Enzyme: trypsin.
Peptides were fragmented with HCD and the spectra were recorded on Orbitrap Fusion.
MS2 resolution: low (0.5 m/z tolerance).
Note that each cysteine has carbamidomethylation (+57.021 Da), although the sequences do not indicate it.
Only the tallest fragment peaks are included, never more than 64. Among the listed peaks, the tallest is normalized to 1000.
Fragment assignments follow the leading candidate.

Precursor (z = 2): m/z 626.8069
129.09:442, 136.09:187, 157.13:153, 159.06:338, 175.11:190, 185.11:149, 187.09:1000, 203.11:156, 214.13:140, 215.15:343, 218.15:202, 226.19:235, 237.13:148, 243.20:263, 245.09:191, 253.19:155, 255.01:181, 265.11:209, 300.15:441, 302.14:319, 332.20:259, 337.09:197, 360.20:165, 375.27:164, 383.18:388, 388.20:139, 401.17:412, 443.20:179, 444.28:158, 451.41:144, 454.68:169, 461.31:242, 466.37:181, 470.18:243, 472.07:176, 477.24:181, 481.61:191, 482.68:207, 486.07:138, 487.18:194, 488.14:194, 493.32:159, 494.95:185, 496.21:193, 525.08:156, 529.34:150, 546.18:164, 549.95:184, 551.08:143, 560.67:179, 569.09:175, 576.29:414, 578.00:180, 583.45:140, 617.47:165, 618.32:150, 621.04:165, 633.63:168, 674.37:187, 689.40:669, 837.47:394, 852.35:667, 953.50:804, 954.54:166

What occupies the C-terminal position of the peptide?
It is alanine (A).

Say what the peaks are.
Imm-Y 136.09
a2 159.06
b2 187.09
y2 218.15
b3 300.15
y3 332.20
b4-H2O 383.18
b4 401.17
y4-H2O 443.20
y4 461.31
y8++ 477.24
b5-H2O 546.18
y5 576.29
y6 689.40
y7 852.35
y8 953.50
y8 13C 954.54

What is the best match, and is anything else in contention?
1. DAITYIDENKA (almost certain)

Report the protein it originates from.
Acyl carrier protein (acpP, A0A147IR01, Sphingomonas sanguinis), residues 68 to 78.